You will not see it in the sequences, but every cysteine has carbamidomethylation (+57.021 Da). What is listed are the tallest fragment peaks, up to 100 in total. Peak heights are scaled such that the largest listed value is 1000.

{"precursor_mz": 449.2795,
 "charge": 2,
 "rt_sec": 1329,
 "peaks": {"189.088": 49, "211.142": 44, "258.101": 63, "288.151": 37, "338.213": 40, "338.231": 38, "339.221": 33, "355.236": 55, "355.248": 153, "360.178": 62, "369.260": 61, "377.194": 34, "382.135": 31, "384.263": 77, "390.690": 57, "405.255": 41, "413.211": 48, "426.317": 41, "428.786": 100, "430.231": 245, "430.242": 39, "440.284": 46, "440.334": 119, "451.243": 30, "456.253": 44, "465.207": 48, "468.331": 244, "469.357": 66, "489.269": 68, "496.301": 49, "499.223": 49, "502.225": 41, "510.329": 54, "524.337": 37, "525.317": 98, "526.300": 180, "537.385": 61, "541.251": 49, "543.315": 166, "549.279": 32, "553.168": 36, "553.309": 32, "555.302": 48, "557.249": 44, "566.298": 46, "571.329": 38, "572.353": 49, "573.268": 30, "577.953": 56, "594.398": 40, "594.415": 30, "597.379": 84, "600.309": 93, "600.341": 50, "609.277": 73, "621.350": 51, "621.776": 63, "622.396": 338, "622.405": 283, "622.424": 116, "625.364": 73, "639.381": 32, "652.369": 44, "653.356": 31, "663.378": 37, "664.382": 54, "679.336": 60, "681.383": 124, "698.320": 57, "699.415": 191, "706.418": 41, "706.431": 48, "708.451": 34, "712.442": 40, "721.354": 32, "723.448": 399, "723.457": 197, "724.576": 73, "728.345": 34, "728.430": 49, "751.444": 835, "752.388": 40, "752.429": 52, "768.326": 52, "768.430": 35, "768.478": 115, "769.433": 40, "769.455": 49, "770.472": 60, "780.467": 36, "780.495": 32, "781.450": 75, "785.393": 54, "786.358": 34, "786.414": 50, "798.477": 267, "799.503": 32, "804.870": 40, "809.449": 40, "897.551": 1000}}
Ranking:
1) VVRIPGEK (firm)
Mods: none
Molecular formula: C40H72N12O11
Monoisotopic mass: 896.5444 Da
Mass error: +0.1 ppm
Share of listed intensity explained: 43%
Bonds covered: 6 of 7
Protein: Transcription termination/antitermination protein NusA (nusA, A0A3M7LHM1)
Organism: Chryseobacterium nematophagum
Order taken from the database: P5-G6
Ions assigned: 430.231 y4 | 543.315 y5 | 699.415 y6 | 798.477 y7 | 355.248 b3 | 468.331 b4 | 622.405 b6 | 751.444 b7 | 780.467 y7-H2O | 781.450 y7-NH3 | 440.334 a4 | 723.457 a7 | 897.551 parent | 369.260 int VRI

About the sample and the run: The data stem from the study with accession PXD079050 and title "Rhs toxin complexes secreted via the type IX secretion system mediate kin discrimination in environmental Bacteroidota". The sample was prepared from Chryseobacterium nematophagum. Sample details: material: culture supernatant (secreted proteins); time: overnight culture; extract: TCA precipitation. Proteolysis was carried out with trypsin. Instrument used: timsTOF HT.